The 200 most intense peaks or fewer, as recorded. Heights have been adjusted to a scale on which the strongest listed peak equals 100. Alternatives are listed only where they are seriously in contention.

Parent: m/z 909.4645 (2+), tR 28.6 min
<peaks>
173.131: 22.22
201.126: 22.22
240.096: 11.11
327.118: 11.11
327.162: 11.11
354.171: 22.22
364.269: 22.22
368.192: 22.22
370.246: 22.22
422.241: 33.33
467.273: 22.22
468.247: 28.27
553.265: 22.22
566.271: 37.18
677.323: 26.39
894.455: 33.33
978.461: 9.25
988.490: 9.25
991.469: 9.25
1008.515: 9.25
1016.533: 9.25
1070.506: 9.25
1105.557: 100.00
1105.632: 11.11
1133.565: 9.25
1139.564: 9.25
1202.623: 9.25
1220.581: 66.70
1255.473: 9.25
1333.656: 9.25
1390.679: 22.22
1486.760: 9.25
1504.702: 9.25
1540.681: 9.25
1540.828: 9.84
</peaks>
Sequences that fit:
* ISLNGLDPNSLQSSGSTK, 0.99
Formula: C75H128N22O30
Calculated mass: 1816.9167 Da
Cleavages seen: 9 of 17
Source protein: non-reducing end alpha-L-arabinofuranosidase (LOC101496292, A0A1S2XSK0)
Neutral mass: 1816.914 Da
Order taken from the database: I1-S2, S10-Q12, S13-K18
Marked peaks:
566.271,y6
894.455,y9
1008.515,y10
1105.557,y11
1220.581,y12
1333.656,y13
1390.679,y14
1504.702,y15
201.126,b2
677.323,y7-17
991.469,y10-17
468.247,b5-17
173.131,a2

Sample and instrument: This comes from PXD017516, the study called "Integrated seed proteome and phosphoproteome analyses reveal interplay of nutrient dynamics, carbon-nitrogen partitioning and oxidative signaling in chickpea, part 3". This one is from Cicer arietinum. For digestion, trypsin was used. Instrument = TripleTOF 6600.